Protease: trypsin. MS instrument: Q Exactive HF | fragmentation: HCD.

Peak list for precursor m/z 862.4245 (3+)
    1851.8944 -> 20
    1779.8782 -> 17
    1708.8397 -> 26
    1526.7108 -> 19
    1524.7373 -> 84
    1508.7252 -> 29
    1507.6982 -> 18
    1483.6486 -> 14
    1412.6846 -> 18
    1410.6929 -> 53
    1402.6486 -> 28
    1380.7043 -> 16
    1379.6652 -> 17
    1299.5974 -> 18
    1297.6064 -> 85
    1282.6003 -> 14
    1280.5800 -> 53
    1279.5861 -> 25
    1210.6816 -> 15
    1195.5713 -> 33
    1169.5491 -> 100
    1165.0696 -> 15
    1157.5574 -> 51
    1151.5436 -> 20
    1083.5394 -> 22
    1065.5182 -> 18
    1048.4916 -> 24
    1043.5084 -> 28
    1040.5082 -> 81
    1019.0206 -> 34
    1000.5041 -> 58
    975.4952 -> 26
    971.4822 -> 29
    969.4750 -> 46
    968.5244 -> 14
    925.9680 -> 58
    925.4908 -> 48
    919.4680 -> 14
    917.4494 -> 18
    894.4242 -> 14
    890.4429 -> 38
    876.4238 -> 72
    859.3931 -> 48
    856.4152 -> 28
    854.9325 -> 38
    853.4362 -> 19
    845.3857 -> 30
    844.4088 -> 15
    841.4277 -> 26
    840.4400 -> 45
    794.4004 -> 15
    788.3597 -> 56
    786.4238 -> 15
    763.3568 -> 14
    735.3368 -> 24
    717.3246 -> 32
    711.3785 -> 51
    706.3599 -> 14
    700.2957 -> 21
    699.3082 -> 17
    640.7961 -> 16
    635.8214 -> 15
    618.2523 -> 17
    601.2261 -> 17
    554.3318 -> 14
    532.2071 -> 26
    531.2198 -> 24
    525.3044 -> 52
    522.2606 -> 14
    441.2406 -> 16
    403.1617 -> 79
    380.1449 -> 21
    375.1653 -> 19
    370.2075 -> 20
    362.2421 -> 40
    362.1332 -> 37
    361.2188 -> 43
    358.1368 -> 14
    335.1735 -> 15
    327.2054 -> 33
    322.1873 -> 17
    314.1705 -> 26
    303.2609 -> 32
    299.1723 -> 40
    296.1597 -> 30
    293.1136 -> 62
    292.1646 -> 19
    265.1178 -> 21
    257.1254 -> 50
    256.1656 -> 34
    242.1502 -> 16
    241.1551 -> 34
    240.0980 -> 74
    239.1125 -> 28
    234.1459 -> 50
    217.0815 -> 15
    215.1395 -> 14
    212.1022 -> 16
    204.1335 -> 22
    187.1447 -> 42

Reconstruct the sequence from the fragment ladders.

Neutral precursor mass: 2584.252 Da, from m/z 862.4245 at charge 3+.

y ions: C-terminus first, starting mass water plus a proton (19.018):
y2 234.1459: +215.1281 = a gap that may be K + S (this step gives no order)
y3 362.2421: +128.0962 = K
y4 525.3044: +163.0623 = Y
y5 711.3785: +186.0741 = W
y7 969.4750: +258.0965 = maybe E + E
y8 1040.5082: +71.0332 = A
y9 1169.5491: +129.0409 = E
y10 1297.6064: +128.0573 = Q
y11 1410.6929: +113.0865 = L/I
y12 1524.7373: +114.0444 = N
y ion 1708.8397: +184.1024 = a gap that may be A + L/I, or P + S (this step gives no order)
y ion 1779.8782: +71.0385 = A
From the final y ion to the whole peptide (MH+): 805.38 = a stretch that the mass alone does not identify

b series | from N-terminus | start H+ (1.007):
b2 257.1254: +256.1181 = maybe Q + Q
b ion 735.3368: +478.2114 = a stretch that the mass alone does not identify

Across the two ladders, b 735.3368 to the complement of y 1779.8782: 71.05 = A

Putting the steps together: (256.1181 Da)(478.2114 Da)AA(184.1024 Da)NLQEA(258.0965 Da)WYK(215.1281 Da). This is not a full sequence. L = Leu or Ile.

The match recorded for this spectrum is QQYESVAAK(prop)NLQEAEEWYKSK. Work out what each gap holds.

QQ accounts for the 256.1181 gap (calc. 256.117).
YESV accounts for the 478.2114 gap (calc. 478.206).
K(prop) accounts for the 184.1024 gap (calc. 184.121).
EE accounts for the 258.0965 gap (calc. 258.085).
SK accounts for the 215.1281 gap (calc. 215.127).
The whole peptide comes to 2584.245 Da, against 2584.252 measured.

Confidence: probable
Fragment matches:
234.1459: y2
362.2421: y3
525.3044: y4
711.3785: y5
969.4750: y7
1040.5082: y8
1169.5491: y9
1297.6064: y10
1410.6929: y11
1524.7373: y12
1708.8397: y13
854.9325: y13^2+
1779.8782: y14
890.4429: y14^2+
925.9680: y15^2+
975.4952: y16^2+
1019.0206: y17^2+
1083.5394: y18^2+
1165.0696: y19^2+
257.1254: b2
735.3368: b6
1151.5436: y9-H2O
1279.5861: y10-H2O
1280.5800: y10-NH3
640.7961: y10-NH3^2+
1507.6982: y12-NH3
917.4494: y15-NH3^2+
239.1125: b2-H2O
240.0980: b2-NH3
403.1617: b3-NH3
531.2198: b4-H2O
532.2071: b4-NH3
618.2523: b5-H2O
717.3246: b6-H2O
788.3597: b7-H2O
859.3931: b8-H2O
1043.5084: b9-H2O
522.2606: b9-H2O^2+
1157.5574: b10-H2O
635.8214: b11-H2O^2+
856.4152: precursor-H2O^3+
217.0815: internal-ES
242.1502: internal-LQ
256.1656: internal-AK(prop)
265.1178: internal-YE-CO
292.1646: internal-YK
293.1136: internal-YE
299.1723: internal-K(prop)N
327.2054: internal-AAK(prop)
362.1332: internal-YES-H2O
370.2075: internal-AK(prop)N
380.1449: internal-YES